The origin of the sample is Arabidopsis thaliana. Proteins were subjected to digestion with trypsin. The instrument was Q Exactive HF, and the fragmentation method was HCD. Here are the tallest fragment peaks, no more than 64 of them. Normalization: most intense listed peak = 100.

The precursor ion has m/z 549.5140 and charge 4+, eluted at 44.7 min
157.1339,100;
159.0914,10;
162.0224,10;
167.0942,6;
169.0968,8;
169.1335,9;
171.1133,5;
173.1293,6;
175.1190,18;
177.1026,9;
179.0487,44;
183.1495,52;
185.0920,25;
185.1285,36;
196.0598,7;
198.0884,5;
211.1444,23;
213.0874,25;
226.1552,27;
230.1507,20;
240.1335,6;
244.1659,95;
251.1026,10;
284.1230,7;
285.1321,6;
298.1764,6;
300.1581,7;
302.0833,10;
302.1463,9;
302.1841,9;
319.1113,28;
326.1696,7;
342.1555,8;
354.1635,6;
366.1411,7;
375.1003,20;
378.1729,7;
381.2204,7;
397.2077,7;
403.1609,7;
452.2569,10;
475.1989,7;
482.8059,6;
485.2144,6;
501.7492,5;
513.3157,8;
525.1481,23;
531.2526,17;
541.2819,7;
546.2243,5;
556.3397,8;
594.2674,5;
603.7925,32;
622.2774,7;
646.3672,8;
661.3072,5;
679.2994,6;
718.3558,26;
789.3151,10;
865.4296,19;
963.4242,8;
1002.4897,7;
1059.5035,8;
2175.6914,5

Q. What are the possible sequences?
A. AIDPIYSNDFGHFHEAHPK
Assignment confidence: 0.99

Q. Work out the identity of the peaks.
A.
157.13	a2
185.13	b2
226.16	y2-H2O
244.17	y2
300.16	b3
326.17	int. IDP
342.16	int. FGH
381.22	y3
397.21	b4
452.26	y4
485.21	int. FHEA
501.75	y8++
603.79	y10++
661.31	y11++
718.36	y6
865.43	y7
1002.49	y8
1059.50	y9

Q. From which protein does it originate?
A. Vicilin-like seed storage protein At3g22640 (PAP85, Q9LUJ7), residues 282 to 300 (shared; other genes: 2).